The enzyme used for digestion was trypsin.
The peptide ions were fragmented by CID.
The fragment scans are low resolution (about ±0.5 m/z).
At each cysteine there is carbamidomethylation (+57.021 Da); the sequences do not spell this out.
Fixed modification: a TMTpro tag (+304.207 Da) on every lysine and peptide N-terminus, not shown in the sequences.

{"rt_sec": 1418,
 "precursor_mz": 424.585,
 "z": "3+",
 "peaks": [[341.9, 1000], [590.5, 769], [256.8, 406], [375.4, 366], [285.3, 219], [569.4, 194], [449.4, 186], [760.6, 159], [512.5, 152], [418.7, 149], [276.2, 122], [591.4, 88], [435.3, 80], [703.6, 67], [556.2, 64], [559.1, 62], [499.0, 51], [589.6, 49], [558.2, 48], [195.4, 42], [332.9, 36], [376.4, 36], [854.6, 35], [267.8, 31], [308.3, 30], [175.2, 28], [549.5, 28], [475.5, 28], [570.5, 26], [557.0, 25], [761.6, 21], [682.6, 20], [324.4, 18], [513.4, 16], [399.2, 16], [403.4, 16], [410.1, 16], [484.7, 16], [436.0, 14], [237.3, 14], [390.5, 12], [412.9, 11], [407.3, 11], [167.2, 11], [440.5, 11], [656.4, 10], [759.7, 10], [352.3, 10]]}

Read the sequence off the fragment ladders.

Precursor m/z 424.585, charge 3+, neutral mass 1270.733 Da.

The y ladder begins at 19.018 (water plus a proton) and is read from the C-terminus:
y1 175.2: +156.2 = R
y2 276.2: +101.0 = T
y3 375.4: +99.2 = V
y4 512.5: +137.1 = H
y5 569.4: +56.9 = G
y6 682.6: +113.2 = L/I
y8 854.6: +172.0 = a gap, perhaps A + T, or D + G
Beyond the last y ion, up to the whole peptide (MH+): 417.1 = L/I with the terminal +304.21

From the N-terminus, the b series, with one proton (1.007) as its origin:
b2 475.5: +474.5 = a gap, perhaps A + V, or G + L/I, after taking off the terminal +304.21
b3 590.5: +115.0 = D
b4 703.6: +113.1 = L/I
b5 760.6: +57.0 = G

Between the cleavages of b 475.5 and y 854.6, by the precursor mass: 57.4 = G

It matches IGDLGHVTR, which is 1270.732 Da by calculation. The steps do not tell L from I, so the letters chosen there are not shown by the ladders.

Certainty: very high
Annotated peaks:
341.9,y6++
590.5,b3+
256.8,y4++
375.4,y3+
285.3,y5++
569.4,y5+
449.4,b6++
760.6,b5+
512.5,y4+
276.2,y2+
591.4,b3+ iso1
703.6,b4+
499.0,b7++
332.9,y6-H2O++
376.4,y3+ iso1
854.6,y8+
175.2,y1+
549.5,b8++
475.5,b2+
570.5,y5+ iso1
761.6,b5+ iso1
682.6,y6+
513.4,y4+ iso1